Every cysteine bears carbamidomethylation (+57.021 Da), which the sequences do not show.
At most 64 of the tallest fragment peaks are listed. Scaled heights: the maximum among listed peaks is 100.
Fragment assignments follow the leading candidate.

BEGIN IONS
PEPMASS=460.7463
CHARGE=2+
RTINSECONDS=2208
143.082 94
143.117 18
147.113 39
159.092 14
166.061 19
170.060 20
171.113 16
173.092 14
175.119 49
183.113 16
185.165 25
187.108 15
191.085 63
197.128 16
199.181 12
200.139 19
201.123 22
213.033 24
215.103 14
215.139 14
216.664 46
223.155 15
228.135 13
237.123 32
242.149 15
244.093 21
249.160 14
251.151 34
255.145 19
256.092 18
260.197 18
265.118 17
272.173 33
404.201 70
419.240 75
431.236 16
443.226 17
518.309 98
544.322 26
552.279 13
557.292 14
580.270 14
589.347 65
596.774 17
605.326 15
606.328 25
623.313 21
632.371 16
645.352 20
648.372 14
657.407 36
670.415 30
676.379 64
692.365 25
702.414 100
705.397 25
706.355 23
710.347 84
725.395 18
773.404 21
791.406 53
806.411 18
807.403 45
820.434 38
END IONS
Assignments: y1 175.119 | y4 552.279 | y5 623.313 | y6 710.347 | y7 807.403 | y7^2+ 404.201 | y3-H2O 419.240
Plausible peptides:
#1 LPSADVYR: 85%
#2 other: 15%
PTMs: none
Share of listed intensity explained: 19%
Order not shown by the fragments: D5-Y7

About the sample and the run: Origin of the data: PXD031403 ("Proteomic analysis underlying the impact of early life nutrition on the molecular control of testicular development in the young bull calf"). Sample origin: Bos taurus. Experimental condition: material: testes parenchyma. Protease for the digest: trypsin. Instrument: Q Exactive; fragmentation: HCD.